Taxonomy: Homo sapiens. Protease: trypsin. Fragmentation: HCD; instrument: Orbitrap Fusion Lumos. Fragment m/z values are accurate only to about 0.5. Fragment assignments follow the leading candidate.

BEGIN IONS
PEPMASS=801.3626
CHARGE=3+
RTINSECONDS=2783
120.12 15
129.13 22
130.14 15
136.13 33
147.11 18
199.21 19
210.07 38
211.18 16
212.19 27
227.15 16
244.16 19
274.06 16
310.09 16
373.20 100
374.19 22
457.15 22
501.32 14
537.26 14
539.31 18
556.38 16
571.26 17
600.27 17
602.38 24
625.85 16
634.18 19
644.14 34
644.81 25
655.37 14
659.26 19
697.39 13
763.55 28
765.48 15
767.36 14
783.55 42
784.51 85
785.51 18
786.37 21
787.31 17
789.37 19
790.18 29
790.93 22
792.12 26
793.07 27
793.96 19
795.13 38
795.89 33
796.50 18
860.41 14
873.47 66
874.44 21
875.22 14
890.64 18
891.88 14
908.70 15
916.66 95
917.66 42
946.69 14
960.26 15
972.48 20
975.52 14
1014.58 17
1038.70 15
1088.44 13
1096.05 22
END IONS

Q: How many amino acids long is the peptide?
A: 22 residues in total.

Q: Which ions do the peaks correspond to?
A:
| m/z | ion |
|---|---|
| 147.11 | y1 +K |
| 373.20 | y3 +PE |
| 600.27 | y6 +AGV |
| 786.37 | y8 +GE |
| 873.47 | y9 +S |
| 972.48 | y10 +V |
| 790.18 | y15(2+) |
| 916.66 | y17(2+) +PR |
| 1038.70 | y19(2+) +ED |
| 1096.05 | y20(2+) +D |
| 763.55 | y21(3+) +P |
| 212.19 | b2 +NP |
| 571.26 | b5 +DED |
| 634.18 | b11(2+) |
| 765.48 | b13(2+) +YV |
| 129.13 | y1-H2O |
| 310.09 | b3-NH3 |
| 136.13 | immonium Y |
| 374.19 | y3 M+1 |
| 874.44 | y9 M+1 |

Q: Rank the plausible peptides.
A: NPDEDPRGPWCYVSGEAGVPEK
Estimated confidence: confident, 99%

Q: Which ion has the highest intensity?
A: The signal at m/z 373.20 corresponds to y3, namely the last 3 residues (PEK), charge 1+.

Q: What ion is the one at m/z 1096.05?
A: The identity of the m/z 1096.05 peak is y20(2+): the last 20 residues (DEDPRGPWCYVSGEAGVPEK), charge 2+.

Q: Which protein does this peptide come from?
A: Phosphoinositide-3-kinase-interacting protein 1 (PIK3IP1, Q96FE7), residues 72 to 93.